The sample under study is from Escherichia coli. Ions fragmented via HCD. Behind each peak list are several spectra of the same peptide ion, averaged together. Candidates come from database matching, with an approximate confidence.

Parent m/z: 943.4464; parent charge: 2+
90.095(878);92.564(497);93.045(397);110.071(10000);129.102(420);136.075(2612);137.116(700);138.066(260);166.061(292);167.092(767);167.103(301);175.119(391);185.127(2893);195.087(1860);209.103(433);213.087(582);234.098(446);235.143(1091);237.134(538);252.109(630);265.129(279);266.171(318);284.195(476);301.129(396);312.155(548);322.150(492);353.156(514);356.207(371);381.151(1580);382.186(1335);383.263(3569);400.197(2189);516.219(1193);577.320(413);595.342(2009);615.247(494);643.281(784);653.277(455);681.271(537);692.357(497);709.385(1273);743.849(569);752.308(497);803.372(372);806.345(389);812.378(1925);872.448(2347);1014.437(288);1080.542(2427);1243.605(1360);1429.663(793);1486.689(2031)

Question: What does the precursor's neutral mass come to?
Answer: By the relation M = (m/z − 1.00728) × 2, M is 1884.878 Da.

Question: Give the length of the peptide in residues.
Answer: A total of 16 residues.

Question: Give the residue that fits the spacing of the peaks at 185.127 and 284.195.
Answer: Gap 99.068: valine (V), residue mass 99.068.

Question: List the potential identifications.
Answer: {"YVHGGEYHAYNPDVVR[Label:13C(6)15N(4)]": 0.99}

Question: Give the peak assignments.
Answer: H immonium = 110.071, Y immonium = 136.075, int HG-28 = 167.092, y1 = 185.127, int HG = 195.087, int HA = 209.103, int PD = 213.087, a2 = 235.143, int VH = 237.134, int HGG = 252.109, y2 = 284.195, int YH = 301.129, int PDV = 312.155, int HGGE = 381.151, b3-18 = 382.186, y3 = 383.263, b3 = 400.197, y5 = 595.342, b6 = 643.281, y6-17 = 692.357, y6 = 709.385, y13(2+) = 743.849, b13(2+) = 752.308, y14-18(2+) = 803.372, b7 = 806.345, y14(2+) = 812.378, y7 = 872.448, b9 = 1014.437, y9 = 1080.542, y10 = 1243.605, y12 = 1429.663, y13 = 1486.689

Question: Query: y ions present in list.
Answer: y1, y2, y3, y5, y6, y7, y9, y10, y12, y13 and y14.